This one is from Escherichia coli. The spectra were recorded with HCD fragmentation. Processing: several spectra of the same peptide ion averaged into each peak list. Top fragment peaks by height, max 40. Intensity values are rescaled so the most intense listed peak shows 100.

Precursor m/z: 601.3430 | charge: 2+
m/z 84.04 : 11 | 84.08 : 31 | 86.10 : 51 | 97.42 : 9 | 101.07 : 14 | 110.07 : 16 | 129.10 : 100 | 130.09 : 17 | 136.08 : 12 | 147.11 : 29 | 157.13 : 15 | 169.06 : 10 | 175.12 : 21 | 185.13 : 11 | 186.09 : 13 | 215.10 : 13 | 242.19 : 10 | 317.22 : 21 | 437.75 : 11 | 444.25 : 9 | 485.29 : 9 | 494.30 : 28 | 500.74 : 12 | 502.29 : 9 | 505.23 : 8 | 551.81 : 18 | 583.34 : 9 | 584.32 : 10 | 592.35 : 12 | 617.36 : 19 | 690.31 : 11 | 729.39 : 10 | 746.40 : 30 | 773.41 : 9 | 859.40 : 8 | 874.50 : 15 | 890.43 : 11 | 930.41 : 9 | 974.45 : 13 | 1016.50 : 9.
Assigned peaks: 84.04 (imm. E-H2O), 84.08 (imm. K-NH3), 86.10 (imm. L/I), 129.10 (y1-H2O), 130.09 (y1-NH3), 147.11 (y1), 215.10 (b2), 242.19 (y2-H2O), 317.22 (y3), 437.75 (y8++), 494.30 (y9++), 551.81 (y10++), 617.36 (y6), 746.40 (y7), 874.50 (y8)
Peptide call: VDLKEDGKGLK
Est. probability: 99%
Mods: none
Explained intensity: 59%
Backbone bonds with an ion: 7 of 10